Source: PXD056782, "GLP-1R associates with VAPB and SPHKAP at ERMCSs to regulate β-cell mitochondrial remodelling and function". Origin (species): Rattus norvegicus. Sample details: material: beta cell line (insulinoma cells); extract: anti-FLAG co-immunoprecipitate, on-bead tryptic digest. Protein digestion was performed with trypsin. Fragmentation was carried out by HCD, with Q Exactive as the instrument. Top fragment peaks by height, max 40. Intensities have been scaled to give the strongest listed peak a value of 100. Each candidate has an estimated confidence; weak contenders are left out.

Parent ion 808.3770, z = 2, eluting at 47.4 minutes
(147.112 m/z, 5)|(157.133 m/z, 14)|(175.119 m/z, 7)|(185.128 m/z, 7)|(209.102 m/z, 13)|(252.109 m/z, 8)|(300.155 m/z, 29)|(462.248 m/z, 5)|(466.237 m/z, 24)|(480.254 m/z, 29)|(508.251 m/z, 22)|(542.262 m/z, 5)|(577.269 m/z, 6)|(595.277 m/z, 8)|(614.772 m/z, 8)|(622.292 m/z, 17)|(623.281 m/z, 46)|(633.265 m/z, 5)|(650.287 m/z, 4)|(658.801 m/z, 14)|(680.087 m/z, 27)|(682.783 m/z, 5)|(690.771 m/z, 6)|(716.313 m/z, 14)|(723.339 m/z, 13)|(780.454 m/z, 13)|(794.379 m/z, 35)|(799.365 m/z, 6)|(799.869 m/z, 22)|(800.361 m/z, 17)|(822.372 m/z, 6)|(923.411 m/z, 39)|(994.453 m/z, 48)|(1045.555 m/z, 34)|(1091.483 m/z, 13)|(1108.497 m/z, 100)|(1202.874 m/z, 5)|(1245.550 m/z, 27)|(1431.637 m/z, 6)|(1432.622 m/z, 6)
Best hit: AIDAHNAEAQESFGR, high
Mods: none
Monoisotopic mass: 1614.7386 Da
Share of listed intensity explained: 81%
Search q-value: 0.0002
Measured neutral mass: 1614.739 Da
Order not fixed by the main ion series: A1-I2, S12-G14
Ions assigned:
157.133,a2
175.119,y1
185.128,b2
209.102,AH internal
252.109,HN internal
300.155,b3
466.237,y4
480.254,a5
508.251,b5
577.269,y5-H2O
595.277,y5
614.772,y11-NH3++
622.292,b6
623.281,y11++
650.287,y12-NH3++
658.801,y12++
716.313,y13++
723.339,y6
794.379,y7
799.365,prec-H2O++
799.869,prec-NH3++
822.372,b8
923.411,y8
994.453,y9
1091.483,y10-NH3
1108.497,y10
1245.550,y11
1431.637,y13